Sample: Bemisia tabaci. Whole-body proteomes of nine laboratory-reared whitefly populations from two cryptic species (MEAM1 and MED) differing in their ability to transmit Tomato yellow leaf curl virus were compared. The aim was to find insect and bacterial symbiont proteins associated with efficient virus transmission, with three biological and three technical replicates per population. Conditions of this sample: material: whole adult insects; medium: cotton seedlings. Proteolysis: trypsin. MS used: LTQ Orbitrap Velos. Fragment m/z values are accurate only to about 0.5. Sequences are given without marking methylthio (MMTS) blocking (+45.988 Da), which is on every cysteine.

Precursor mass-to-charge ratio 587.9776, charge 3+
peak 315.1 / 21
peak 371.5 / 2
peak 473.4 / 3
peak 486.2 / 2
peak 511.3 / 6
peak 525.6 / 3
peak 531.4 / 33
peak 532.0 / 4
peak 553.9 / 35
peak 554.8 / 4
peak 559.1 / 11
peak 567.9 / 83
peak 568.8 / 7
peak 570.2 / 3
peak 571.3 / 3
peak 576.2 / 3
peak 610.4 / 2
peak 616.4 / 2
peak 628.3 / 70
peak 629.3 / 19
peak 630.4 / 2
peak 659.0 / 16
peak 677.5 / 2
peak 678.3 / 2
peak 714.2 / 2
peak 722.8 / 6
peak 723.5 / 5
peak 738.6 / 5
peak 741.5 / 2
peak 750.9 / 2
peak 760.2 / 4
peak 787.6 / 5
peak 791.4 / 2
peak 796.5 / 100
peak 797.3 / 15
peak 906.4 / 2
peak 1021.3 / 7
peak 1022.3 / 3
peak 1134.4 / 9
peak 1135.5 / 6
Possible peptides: unknown